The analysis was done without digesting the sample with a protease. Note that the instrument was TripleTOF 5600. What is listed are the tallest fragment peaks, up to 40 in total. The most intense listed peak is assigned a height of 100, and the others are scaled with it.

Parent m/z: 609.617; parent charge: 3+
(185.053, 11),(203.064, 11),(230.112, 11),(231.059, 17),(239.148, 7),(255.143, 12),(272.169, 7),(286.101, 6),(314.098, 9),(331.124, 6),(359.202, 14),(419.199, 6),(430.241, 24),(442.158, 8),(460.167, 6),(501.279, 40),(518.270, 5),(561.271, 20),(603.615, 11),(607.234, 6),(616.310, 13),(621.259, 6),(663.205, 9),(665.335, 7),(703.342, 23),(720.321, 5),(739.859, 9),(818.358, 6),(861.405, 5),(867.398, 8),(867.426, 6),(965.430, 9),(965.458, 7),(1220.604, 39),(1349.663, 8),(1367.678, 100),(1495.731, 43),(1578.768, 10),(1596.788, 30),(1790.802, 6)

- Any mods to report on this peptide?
  No, nothing to report.

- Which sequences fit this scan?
    DDTQFVRFDSDAASPR [99%]

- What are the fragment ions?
  203.064 (a2) | 230.112 (TQ internal) | 231.059 (b2) | 255.143 (y2-NH3) | 272.169 (y2) | 314.098 (b3-H2O) | 359.202 (y3) | 419.199 (RFD internal) | 430.241 (y4) | 442.158 (b4-H2O) | 460.167 (b4) | 501.279 (y5) | 518.270 (VRFD internal) | 561.271 (y10 2+) | 603.615 (precursor-H2O 3+) | 607.234 (b5) | 616.310 (y6) | 703.342 (y7) | 739.859 (y13-NH3 2+) | 818.358 (y8) | 965.430 (y9) | 1220.604 (y11) | 1349.663 (y12-H2O) | 1367.678 (y12) | 1495.731 (y13) | 1578.768 (y14-H2O) | 1596.788 (y14)

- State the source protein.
  HLA class I histocompatibility antigen, B alpha chain (HLA-B, P01889), residues 53 to 68 (other genes whose proteins hold it: 1).